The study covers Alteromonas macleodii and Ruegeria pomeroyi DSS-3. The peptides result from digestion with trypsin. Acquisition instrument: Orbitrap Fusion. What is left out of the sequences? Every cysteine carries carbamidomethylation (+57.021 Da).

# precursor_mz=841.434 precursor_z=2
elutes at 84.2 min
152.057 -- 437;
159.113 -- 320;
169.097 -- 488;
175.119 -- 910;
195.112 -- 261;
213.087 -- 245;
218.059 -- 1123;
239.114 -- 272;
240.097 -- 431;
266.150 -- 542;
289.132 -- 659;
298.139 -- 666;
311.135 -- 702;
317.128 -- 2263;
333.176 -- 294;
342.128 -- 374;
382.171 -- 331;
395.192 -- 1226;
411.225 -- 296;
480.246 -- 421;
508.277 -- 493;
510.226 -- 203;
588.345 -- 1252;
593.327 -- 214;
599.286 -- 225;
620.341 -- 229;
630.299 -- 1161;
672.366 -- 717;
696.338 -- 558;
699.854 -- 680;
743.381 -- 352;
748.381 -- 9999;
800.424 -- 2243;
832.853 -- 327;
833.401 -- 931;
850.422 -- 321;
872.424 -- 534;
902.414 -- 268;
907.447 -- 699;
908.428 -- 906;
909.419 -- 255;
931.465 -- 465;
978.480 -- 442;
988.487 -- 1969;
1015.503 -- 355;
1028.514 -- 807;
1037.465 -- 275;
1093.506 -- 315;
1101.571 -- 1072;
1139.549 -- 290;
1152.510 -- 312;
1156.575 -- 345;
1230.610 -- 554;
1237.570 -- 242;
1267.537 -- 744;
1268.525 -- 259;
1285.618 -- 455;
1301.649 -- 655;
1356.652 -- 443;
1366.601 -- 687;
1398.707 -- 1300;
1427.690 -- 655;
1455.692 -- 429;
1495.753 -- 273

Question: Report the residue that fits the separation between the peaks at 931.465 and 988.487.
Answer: It works out to 57.022, which fits glycine (G) (residue mass 57.021).

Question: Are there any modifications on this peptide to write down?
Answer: Nope.

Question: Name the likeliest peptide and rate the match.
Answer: SVPPAELGMPDQALTR (99%)

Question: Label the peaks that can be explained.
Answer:
mz,ion
748.381,y14++
800.424,y7
988.487,y9
1398.707,y13
588.345,y5
395.192,int(PPAE)
1101.571,y10
175.119,y1
699.854,y13++
298.139,int(PAE)
1301.649,y12
1230.610,y11
266.150,b3-H2O
508.277,int(PPAEL)
169.097,b2-H2O
931.465,y8
159.113,a2
411.225,int(PAEL)
1495.753,y14
195.112,int(PP)
213.087,int(PD)
599.286,int(PAELGM)
Looks chimeric with: QQAAEQGVELPGWDR, 2+, precursor 842.40. Ions: y5 630.299, y6 743.381, y7 872.424, y9 1028.514, y10 1156.575, y11 1285.618, y12 1356.652, y13 1427.690